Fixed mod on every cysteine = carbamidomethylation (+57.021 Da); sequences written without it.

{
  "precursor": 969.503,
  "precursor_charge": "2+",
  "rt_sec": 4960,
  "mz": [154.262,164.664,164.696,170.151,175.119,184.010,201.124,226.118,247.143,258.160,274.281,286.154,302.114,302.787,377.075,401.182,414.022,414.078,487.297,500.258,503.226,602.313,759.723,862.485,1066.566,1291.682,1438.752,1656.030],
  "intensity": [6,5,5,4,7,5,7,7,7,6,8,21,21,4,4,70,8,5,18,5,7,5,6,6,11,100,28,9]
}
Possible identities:
- VWDVFPQGFFIDNVVR - almost certain
Modified residues: none | Monoisotopic mass: 1936.9836 Da | Explained intensity: 78% | Protein: Coenzyme Q8 (Coq8, Q9VYI6) | Protein's organism: Drosophila melanogaster
Ions assigned: 175.12 -> y1, 487.30 -> y4, 862.49 -> y7, 1066.57 -> y9, 1291.68 -> y11, 1438.75 -> y12, 286.15 -> b2, 401.18 -> b3, 500.26 -> b4, 258.16 -> a2, 226.12 -> PQ internal, 247.14 -> VF internal, 302.11 -> WD internal

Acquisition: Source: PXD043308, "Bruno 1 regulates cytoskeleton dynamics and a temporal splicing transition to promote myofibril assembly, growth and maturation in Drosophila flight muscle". Source organism: Drosophila melanogaster. Sample conditions: material: flight muscle. Digested with trypsin. Data were collected with HCD fragmentation on Q Exactive HF.